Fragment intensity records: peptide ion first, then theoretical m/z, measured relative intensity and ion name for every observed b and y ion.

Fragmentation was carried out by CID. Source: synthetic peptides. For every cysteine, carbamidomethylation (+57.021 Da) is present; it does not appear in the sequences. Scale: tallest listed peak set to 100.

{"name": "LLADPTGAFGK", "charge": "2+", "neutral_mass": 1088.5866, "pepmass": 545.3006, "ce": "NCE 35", "msms": [[204.134,1,"y2"],[227.175,30,"b2"],[290.658,1,"y6^2"],[298.213,7,"b3"],[339.184,3,"y7^2"],[351.203,4,"y3"],[396.698,1,"y8^2"],[413.239,24,"b4"],[422.240,1,"y4"],[432.217,1,"y9^2"],[479.261,2,"y5"],[488.759,5,"y10^2"],[510.292,1,"b5"],[580.309,1,"y6"],[611.340,1,"b6"],[668.361,1,"b7"],[677.362,46,"y7"],[739.398,3,"b8"],[792.389,24,"y8"],[863.426,100,"y9"],[886.467,3,"b9"],[943.488,1,"b10"],[976.510,3,"y10"]]}

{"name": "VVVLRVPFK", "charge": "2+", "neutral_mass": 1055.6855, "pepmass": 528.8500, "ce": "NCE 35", "msms": [[199.144,23,"b2"],[284.202,2,"b5^2"],[294.181,4,"y2"],[298.213,9,"b3"],[333.737,1,"b6^2"],[380.247,2,"y6^2"],[382.263,3,"b7^2"],[391.234,27,"y3"],[411.297,1,"b4"],[429.782,67,"y7^2"],[455.797,1,"b8^2"],[479.316,28,"y8^2"],[490.302,11,"y4"],[567.398,14,"b5"],[646.404,13,"y5"],[666.466,39,"b6"],[759.488,35,"y6"],[763.519,3,"b7"],[858.556,100,"y7"],[910.587,35,"b8"],[957.624,4,"y8"]]}

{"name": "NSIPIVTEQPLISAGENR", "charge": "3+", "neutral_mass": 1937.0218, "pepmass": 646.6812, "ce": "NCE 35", "msms": [[202.082,1,"b2"],[238.117,1,"y4^2"],[273.635,1,"y5^2"],[289.162,1,"y2"],[315.166,13,"b3"],[317.151,1,"y6^2"],[373.693,2,"y7^2"],[412.219,1,"b4"],[418.204,3,"y3"],[430.235,1,"y8^2"],[475.226,13,"y4"],[478.762,12,"y9^2"],[525.303,3,"b5"],[542.791,5,"y10^2"],[546.263,9,"y5"],[607.312,4,"y11^2"],[624.372,12,"b6"],[633.295,23,"y6"],[657.836,3,"y12^2"],[707.370,4,"y13^2"],[725.419,1,"b7"],[746.379,12,"y7"],[763.912,3,"y14^2"],[812.439,100,"y15^2"],[854.462,3,"b8"],[868.981,9,"y16^2"],[912.497,2,"y17^2"],[956.516,5,"y9"],[982.520,4,"b9"],[1079.573,1,"b10"],[1084.575,1,"y10"],[1192.657,1,"b11"],[1305.741,1,"b12"],[1314.665,1,"y12"]]}

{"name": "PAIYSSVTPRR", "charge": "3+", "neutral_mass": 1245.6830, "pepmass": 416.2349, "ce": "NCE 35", "msms": [[166.114,1,"y2^2"],[169.097,12,"b2"],[175.119,2,"y1"],[214.640,1,"y3^2"],[265.164,1,"y4^2"],[282.181,4,"b3"],[314.698,1,"y5^2"],[331.220,1,"y2"],[358.214,1,"y6^2"],[401.730,9,"y7^2"],[428.273,2,"y3"],[445.245,1,"b4"],[483.262,43,"y8^2"],[529.320,1,"y4"],[532.277,1,"b5"],[536.793,1,"b10^2"],[539.804,100,"y9^2"],[575.322,30,"y10^2"],[619.309,1,"b6"],[628.389,1,"y5"],[715.421,1,"y6"],[718.377,1,"b7"],[802.453,1,"y7"],[819.425,1,"b8"]]}

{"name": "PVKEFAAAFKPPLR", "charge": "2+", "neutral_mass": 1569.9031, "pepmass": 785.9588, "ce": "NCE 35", "msms": [[288.203,1,"y2"],[325.223,5,"b3"],[372.208,1,"b7^2"],[385.256,6,"y3"],[450.277,1,"y8^2"],[454.266,10,"b4"],[481.261,1,"b9^2"],[482.309,100,"y4"],[545.308,1,"b10^2"],[559.329,4,"y10^2"],[601.334,10,"b5"],[610.404,25,"y5"],[623.851,6,"y11^2"],[642.361,1,"b12^2"],[672.372,17,"b6"],[687.898,38,"y12^2"],[737.432,8,"y13^2"],[743.409,24,"b7"],[757.472,38,"y6"],[814.446,28,"b8"],[828.509,38,"y7"],[899.546,36,"y8"],[961.514,48,"b9"],[970.583,32,"y9"],[1089.609,53,"b10"],[1117.652,33,"y10"],[1186.662,2,"b11"],[1246.694,20,"y11"],[1283.715,1,"b12"],[1374.789,4,"y12"],[1396.799,5,"b13"],[1473.858,1,"y13"]]}

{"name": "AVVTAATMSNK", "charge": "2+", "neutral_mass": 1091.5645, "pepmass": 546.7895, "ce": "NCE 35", "msms": [[171.113,14,"b2"],[261.156,13,"y2"],[270.181,23,"b3"],[326.160,2,"y6^2"],[348.188,35,"y3"],[361.679,1,"y7^2"],[371.229,22,"b4"],[412.203,1,"y8^2"],[442.266,39,"b5"],[461.737,60,"y9^2"],[479.228,29,"y4"],[511.271,4,"y10^2"],[513.303,44,"b6"],[580.276,46,"y5"],[614.351,21,"b7"],[651.313,100,"y6"],[722.350,47,"y7"],[745.391,18,"b8"],[823.398,91,"y8"],[832.423,16,"b9"],[922.466,81,"y9"],[946.466,3,"b10"],[1021.535,1,"y10"]]}

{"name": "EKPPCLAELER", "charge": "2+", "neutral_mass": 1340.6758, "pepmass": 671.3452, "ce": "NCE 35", "msms": [[258.145,1,"b2"],[304.162,1,"y2"],[309.166,1,"y5^2"],[355.198,2,"b3"],[363.186,1,"b6^2"],[398.705,1,"b7^2"],[417.246,1,"y3"],[445.724,1,"y7^2"],[452.250,1,"b4"],[494.250,2,"y8^2"],[542.776,100,"y9^2"],[546.288,1,"y4"],[606.824,2,"y10^2"],[612.281,1,"b5"],[617.325,2,"y5"],[725.365,1,"b6"],[730.409,1,"y6"],[796.402,1,"b7"],[890.440,1,"y7"],[925.445,1,"b8"],[987.493,4,"y8"],[1084.546,21,"y9"],[1167.571,1,"b10"],[1212.641,1,"y10"]]}

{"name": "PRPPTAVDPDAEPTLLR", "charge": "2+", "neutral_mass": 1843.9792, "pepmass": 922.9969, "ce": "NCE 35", "msms": [[288.203,1,"y2"],[351.214,1,"b3"],[401.287,1,"y3"],[448.267,1,"b4"],[466.253,1,"b9^2"],[502.335,1,"y4"],[506.277,1,"y9^2"],[523.767,1,"b10^2"],[549.314,1,"b5"],[559.285,1,"b11^2"],[599.388,17,"y5"],[613.325,1,"y11^2"],[620.352,1,"b6"],[623.807,1,"b12^2"],[672.333,1,"b13^2"],[719.420,3,"b7"],[722.857,1,"b14^2"],[728.430,1,"y6"],[747.894,1,"y14^2"],[779.399,1,"b15^2"],[796.420,5,"y15^2"],[799.467,36,"y7"],[834.447,100,"b8"],[874.471,1,"y16^2"],[914.494,8,"y8"],[931.500,1,"b9"],[1011.547,91,"y9"],[1046.526,22,"b10"],[1117.564,1,"b11"],[1126.574,1,"y10"],[1225.642,1,"y11"],[1246.606,11,"b12"],[1296.679,1,"y12"],[1343.659,1,"b13"],[1397.727,1,"y13"],[1444.707,1,"b14"],[1494.780,1,"y14"],[1557.791,1,"b15"],[1591.833,7,"y15"],[1670.875,1,"b16"]]}

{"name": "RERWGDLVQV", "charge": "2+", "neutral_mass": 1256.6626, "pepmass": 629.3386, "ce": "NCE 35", "msms": [[246.145,5,"y2"],[286.151,6,"b2"],[343.180,3,"b5^2"],[345.213,1,"y3"],[400.694,100,"b6^2"],[442.252,5,"b3"],[457.236,9,"b7^2"],[458.297,3,"y4"],[506.770,14,"b8^2"],[551.288,2,"y9^2"],[570.799,62,"b9^2"],[573.324,3,"y5"],[628.331,1,"b4"],[685.353,2,"b5"],[800.380,9,"b6"],[816.425,1,"y7"],[913.464,1,"b7"],[972.526,7,"y8"],[1012.532,6,"b8"],[1101.569,1,"y9"],[1140.591,1,"b9"]]}